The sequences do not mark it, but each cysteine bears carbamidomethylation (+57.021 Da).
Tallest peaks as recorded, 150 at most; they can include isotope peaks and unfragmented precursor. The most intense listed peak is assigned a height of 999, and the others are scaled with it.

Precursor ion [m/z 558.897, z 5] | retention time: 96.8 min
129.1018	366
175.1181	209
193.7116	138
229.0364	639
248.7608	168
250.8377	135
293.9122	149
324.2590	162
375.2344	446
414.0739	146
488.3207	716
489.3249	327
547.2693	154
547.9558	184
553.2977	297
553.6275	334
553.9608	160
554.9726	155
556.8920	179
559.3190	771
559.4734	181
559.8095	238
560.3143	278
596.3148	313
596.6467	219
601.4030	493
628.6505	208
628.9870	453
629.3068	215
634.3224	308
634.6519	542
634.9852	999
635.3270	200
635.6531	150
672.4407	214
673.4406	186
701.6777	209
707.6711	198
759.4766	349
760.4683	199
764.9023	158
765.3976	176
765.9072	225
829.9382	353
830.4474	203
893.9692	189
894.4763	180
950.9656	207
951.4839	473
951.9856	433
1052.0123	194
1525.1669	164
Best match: KQAEFGRREIEIAEQDMSALISLR - good, 90%
Mods: none
Elemental formula: C119H200N36O39S
Share of listed intensity explained: 41%
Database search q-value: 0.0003
Measured neutral mass: 2789.449 Da
Order not fixed by the main ion series: K1-A13, Q15-D16, S22-L23
Fragment ions:
175.1181,y_1
375.2344,y_3
488.3207,y_4
489.3249,y_4 iso1
553.2977,b_14^3
553.6275,b_14^3 iso1
553.9608,b_14^3 iso2
601.4030,y_5
634.3224,b_16^3
634.6519,b_16^3 iso1
634.9852,b_16^3 iso2
672.4407,y_6
673.4406,y_6 iso1
759.4766,y_7
764.9023,b_13^2
765.3976,b_13^2 iso1
950.9656,b_16^2

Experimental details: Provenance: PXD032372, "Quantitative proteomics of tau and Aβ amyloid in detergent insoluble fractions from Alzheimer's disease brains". The sample originates from Homo sapiens. Digestion of the proteins employed Lys-N. Acquisition details: instrument Orbitrap Eclipse, fragmentation HCD.